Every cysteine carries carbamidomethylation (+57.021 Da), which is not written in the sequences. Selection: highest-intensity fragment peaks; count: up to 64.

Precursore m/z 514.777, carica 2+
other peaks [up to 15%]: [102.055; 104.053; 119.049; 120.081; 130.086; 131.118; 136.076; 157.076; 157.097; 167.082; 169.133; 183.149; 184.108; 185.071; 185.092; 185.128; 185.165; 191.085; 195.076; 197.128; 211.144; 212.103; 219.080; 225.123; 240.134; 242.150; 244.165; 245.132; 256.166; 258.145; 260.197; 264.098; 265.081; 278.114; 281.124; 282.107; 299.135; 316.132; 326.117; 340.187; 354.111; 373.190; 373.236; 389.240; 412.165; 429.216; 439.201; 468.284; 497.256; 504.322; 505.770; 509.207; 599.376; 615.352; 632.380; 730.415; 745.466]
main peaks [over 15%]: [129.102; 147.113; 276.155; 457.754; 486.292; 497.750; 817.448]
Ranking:
#1 NPSMIPIEK	99%
Share of listed intensity explained: 68% | Protein: Peroxisomal succinyl-coenzyme A thioesterase (ACOT4, Q8N9L9) | Organism: Homo sapiens | Neutral mass: 1027.539 Da
Matched peaks:
m/z 486.29: y4+
m/z 457.75: y8++
m/z 147.11: y1+
m/z 817.45: y7+
m/z 129.10: y1-H2O+
m/z 276.16: y2+
m/z 730.42: y6+
m/z 599.38: y5+
m/z 212.10: b2+
m/z 195.08: b2-NH3+
m/z 130.09: y1-NH3+
m/z 258.15: y2-H2O+
m/z 340.19: int(PIE)
m/z 184.11: a2+
m/z 183.15: int(IP-CO)
m/z 211.14: int(IP)
m/z 185.09: int(PS)
m/z 281.12: b3-H2O+
m/z 157.10: int(PS-CO)
m/z 102.06: Imm-E
m/z 316.13: int(PSM)
m/z 282.11: b3-NH3+
m/z 104.05: Imm-M
m/z 219.08: int(SM)
m/z 429.22: int(PSMI)
m/z 167.08: int(PS-H2O)
m/z 389.24: y3+
m/z 505.77: p-H2O++
m/z 468.28: y4-H2O+
m/z 299.14: b3+
m/z 412.17: b4-H2O+
m/z 245.13: int(MI)
m/z 191.09: int(SM-CO)

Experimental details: Taxon: Homo sapiens. The sample: method: Q Exactive, LC-MS/MS. Proteins were cut into peptides with trypsin. Ions fragmented via HCD.